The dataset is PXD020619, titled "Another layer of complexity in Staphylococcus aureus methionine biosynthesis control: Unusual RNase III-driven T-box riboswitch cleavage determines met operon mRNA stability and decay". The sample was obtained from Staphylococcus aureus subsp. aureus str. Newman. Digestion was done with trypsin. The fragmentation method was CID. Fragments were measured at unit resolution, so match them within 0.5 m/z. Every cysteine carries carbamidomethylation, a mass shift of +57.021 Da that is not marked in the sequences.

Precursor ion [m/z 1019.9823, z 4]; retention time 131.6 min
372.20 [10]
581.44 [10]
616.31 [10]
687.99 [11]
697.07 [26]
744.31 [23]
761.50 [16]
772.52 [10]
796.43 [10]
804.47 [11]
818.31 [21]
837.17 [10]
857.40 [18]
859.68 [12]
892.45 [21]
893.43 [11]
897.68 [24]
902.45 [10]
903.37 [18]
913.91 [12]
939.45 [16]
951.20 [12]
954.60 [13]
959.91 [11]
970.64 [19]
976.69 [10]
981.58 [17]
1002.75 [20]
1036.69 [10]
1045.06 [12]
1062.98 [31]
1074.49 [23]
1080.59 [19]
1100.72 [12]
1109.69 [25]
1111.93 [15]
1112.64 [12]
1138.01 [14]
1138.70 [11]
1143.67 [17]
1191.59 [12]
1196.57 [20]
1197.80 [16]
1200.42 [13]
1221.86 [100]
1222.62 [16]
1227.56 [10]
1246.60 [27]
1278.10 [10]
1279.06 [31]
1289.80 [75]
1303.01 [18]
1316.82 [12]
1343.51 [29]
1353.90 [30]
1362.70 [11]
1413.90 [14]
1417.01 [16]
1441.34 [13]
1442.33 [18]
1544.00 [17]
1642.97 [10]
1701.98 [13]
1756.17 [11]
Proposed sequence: EEHGYFEPQQFENPANPEVHELTTGPELLQQFEGK[Label:13C(6)15N(2)]
Confidence: 99%
Chemical formula: C176[13C]6H262N44[15N]2O61
Monoisotopic mass: 4075.8956 Da
Explained intensity: 39%
Bonds covered: 14 of 34
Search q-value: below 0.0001
Source protein: Cysteine synthase (cysK, P63870)
Residues: 136-170
Species: Staphylococcus aureus
Order not fixed by the main ion series: E2-E7, P8-Q10, P14-A15, P17-E21, L22-G25, P26-E27, Q31-K35
Annotation: 616.31 y5, 744.31 y6, 761.50 b12^2, 818.31 b13^2, 837.17 b21^3, 857.40 y7, 892.45 b7, 893.43 b7 13C, 902.45 b15^2, 970.64 y8, 1036.69 b27^3, 1062.98 y28^3, 1080.59 y19^2, 1138.01 y20^2, 1196.57 y10, 1221.86 y22^2, 1279.06 y23^2, 1316.82 y34^3, 1343.51 y24^2, 1417.01 y25^2, 1441.34 b25^2